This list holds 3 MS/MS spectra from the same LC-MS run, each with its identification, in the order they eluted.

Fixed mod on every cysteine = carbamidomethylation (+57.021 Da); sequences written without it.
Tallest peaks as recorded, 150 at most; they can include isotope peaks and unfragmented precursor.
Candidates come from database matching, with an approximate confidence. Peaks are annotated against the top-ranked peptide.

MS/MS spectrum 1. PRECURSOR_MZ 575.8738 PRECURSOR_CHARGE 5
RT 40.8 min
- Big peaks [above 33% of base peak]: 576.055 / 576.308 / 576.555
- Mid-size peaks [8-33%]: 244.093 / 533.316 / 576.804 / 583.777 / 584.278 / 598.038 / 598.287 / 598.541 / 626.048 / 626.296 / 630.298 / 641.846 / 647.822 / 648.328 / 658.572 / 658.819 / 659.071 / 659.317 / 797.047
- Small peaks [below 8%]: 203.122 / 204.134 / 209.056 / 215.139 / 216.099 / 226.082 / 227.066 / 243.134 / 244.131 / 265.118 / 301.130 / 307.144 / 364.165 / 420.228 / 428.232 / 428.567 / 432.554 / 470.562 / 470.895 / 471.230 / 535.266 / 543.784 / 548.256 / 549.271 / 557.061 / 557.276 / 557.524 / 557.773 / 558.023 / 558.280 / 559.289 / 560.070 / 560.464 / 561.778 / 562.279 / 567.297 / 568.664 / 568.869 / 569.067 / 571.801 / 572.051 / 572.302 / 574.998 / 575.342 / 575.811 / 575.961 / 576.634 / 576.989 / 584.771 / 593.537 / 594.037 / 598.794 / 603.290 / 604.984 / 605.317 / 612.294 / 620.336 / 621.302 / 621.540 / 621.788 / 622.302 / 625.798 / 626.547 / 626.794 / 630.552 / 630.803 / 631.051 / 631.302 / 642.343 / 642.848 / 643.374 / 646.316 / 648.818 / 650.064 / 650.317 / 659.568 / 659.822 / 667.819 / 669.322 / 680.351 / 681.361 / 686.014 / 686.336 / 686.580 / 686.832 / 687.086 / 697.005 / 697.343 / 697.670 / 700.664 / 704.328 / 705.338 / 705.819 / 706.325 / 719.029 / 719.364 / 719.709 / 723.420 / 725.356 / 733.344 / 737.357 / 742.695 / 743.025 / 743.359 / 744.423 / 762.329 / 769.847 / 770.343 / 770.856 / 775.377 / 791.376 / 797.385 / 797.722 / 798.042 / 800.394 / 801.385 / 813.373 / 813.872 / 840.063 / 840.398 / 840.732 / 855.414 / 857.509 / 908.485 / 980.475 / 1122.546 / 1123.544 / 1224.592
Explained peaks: 204.13: y2 +GK; 364.17: y3 +C; 583.78: y9++; 647.82: y10++ +K; 470.56: y11+++ +D; 813.37: y13++ +TD; 697.01: y17+++; 742.70: y18+++ +H; 797.05: y19+++ +Y; 840.06: y20+++ +E; 244.09: b2 +DQ; 733.34: b12++; 226.08: b2-H2O; 227.07: b2-NH3; 216.10: a2; 470.90: y11+++ M+1; 471.23: y11+++ M+2; 584.28: y9++ M+1; 648.33: y10++ M+1; 697.34: y17+++ M+1; 743.03: y18+++ M+1; 743.36: y18+++ M+2; 797.39: y19+++ M+1; 797.72: y19+++ M+2; 813.87: y13++ M+1; 840.40: y20+++ M+1; 840.73: y20+++ M+2
Leading candidate: DQLEYHIRGHTDDKPFRCEICGK selected as M+1
Confidence: 90%

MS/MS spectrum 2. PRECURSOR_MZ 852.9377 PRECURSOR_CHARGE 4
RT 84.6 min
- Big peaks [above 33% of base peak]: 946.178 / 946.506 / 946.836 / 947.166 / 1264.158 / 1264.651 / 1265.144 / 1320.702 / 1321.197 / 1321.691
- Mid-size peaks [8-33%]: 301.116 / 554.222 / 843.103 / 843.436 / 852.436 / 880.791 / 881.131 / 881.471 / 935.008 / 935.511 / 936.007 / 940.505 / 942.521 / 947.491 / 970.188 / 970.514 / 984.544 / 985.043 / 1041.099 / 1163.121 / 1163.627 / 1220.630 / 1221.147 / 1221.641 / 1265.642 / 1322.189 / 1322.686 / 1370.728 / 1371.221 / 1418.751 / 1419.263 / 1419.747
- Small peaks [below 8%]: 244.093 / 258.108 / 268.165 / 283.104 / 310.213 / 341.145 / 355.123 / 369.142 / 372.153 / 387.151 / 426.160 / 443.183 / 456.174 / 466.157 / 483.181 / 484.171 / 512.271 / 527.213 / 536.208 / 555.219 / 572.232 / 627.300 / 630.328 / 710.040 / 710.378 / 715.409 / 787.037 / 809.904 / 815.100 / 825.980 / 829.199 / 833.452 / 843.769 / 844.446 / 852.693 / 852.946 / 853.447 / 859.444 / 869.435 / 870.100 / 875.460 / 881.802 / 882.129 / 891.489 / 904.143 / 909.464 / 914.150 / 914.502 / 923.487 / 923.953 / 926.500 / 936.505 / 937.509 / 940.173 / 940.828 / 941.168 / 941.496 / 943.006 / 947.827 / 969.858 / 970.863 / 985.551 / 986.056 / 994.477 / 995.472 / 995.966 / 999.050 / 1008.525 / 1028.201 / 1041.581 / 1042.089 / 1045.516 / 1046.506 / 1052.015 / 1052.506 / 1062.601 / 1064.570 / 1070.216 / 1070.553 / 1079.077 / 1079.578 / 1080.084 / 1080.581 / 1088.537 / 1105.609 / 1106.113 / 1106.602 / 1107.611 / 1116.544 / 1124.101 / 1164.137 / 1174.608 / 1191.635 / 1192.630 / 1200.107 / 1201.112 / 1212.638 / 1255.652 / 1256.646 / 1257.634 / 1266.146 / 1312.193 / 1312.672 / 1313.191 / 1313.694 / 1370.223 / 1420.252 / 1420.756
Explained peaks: 825.98: y14++; 891.49: y15++ +M; 935.01: y16++ +S; 984.54: y17++ +V; 1041.10: y18++ +L; 1105.61: y19++ +E; 1163.12: y20++ +D; 1220.63: y21++ +D; 1264.16: y22++ +S; 843.10: y22+++; 1320.70: y23++ +L; 880.79: y23+++; 1370.22: y24++ +V; 1418.75: y25++ +P; 946.18: y25+++; 969.86: y26+++ +A; 258.11: b3 +EAG; 387.15: b4 +E; 572.23: b6 +NA; 926.50: y16-NH3++; 1255.65: y22-NH3++; 1312.19: y23-NH3++; 369.14: b4-H2O; 483.18: b5-H2O; 484.17: b5-NH3; 554.22: b6-H2O; 244.09: EN internal; 268.17: APV internal; 283.10: GEN-H2O internal; 301.12: GEN internal; 310.21: PVL internal; 372.15: AGEN internal; 512.27: PVLSD internal; 627.30: PVLSDD internal; 843.44: y22+++ M+1; 843.77: y22+++ M+2; 881.13: y23+++ M+1; 881.47: y23+++ M+2; 881.80: y23+++ M+3; 935.51: y16++ M+1; 936.01: y16++ M+2; 936.51: y16++ M+3; 946.51: y25+++ M+1; 946.84: y25+++ M+2; 947.17: y25+++ M+3; 970.19: y26+++ M+1; 985.04: y17++ M+1; 985.55: y17++ M+2; 986.06: y17++ M+3; 1106.11: y19++ M+1; 1163.63: y20++ M+1; 1164.14: y20++ M+2; 1264.65: y22++ M+1; 1265.14: y22++ M+2; 1265.64: y22++ M+3; 1321.20: y23++ M+1; 1321.69: y23++ M+2; 1322.19: y23++ M+3; 1370.73: y24++ M+1; 1371.22: y24++ M+2; 1419.26: y25++ M+1
Leading candidate: EAGENAPVLSDDELVSMSVRELNQHLRGLTK selected as M+1
Confidence: 90%

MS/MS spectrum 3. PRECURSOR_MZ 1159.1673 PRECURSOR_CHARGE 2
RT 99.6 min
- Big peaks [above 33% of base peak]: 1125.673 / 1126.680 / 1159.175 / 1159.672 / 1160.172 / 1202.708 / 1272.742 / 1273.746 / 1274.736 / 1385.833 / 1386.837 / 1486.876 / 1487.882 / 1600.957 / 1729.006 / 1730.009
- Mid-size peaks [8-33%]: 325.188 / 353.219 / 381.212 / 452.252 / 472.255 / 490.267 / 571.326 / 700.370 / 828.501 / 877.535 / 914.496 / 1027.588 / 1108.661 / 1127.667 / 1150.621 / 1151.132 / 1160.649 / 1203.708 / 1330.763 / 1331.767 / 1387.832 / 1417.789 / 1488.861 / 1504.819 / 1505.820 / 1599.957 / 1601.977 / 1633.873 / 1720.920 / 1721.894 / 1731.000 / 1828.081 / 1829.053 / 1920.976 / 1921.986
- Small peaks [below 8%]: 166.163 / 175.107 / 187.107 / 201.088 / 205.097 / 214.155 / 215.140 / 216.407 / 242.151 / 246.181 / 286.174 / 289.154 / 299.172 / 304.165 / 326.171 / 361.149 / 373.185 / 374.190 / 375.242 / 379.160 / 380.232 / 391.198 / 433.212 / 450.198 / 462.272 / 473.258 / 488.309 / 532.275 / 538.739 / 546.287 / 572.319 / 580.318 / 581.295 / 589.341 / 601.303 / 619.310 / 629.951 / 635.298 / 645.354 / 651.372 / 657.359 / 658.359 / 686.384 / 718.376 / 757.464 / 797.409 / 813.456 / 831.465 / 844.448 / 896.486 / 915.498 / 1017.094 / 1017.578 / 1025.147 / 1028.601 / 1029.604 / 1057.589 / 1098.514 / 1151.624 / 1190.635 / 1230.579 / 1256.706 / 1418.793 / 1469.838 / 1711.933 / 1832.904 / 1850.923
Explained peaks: 757.46: y6; 828.50: y7 +A; 1125.67: y10 +PTV; 1272.74: y11 +F; 1385.83: y12 +I; 1486.88: y13 +T; 1599.96: y14 +L; 1729.01: y15 +E; 1828.08: y16 +V; 187.11: b2 +SV; 286.17: b3 +V; 490.27: b5 +GF; 589.34: b6 +V; 718.38: b7 +E; 831.47: b8 +L; 1108.66: y10-NH3; 1469.84: y13-NH3; 1057.59: y19-NH3++; 325.19: b4-H2O; 472.26: b5-H2O; 571.33: b6-H2O; 700.37: b7-H2O; 813.46: b8-H2O; 914.50: b9-H2O; 1027.59: b10-H2O; 462.27: a5; 1159.18: parent++; 205.10: GF internal; 215.14: LT internal; 299.17: ANL internal; 304.17: VGF internal; 473.26: b5-H2O M+1; 915.50: b9-H2O M+1; 1126.68: y10 M+1; 1159.67: parent++ M+1; 1160.17: parent++ M+2; 1273.75: y11 M+1; 1386.84: y12 M+1; 1387.83: y12 M+2; 1487.88: y13 M+1; 1600.96: y14 M+1; 1730.01: y15 M+1; 1731.00: y15 M+2
Leading candidate: SVVGFVELTIFPTVANLNRIK
Confidence: 99%

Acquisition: The sample was obtained from Homo sapiens. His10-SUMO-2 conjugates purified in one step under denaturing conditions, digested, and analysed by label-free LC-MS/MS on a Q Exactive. Recorded for this sample: strain: U2OS; treatment: hydroxyurea; time: 24 h; extract: His10-SUMO-2 conjugate purification (denaturing). Proteolysis: trypsin. Fragmentation was done with HCD.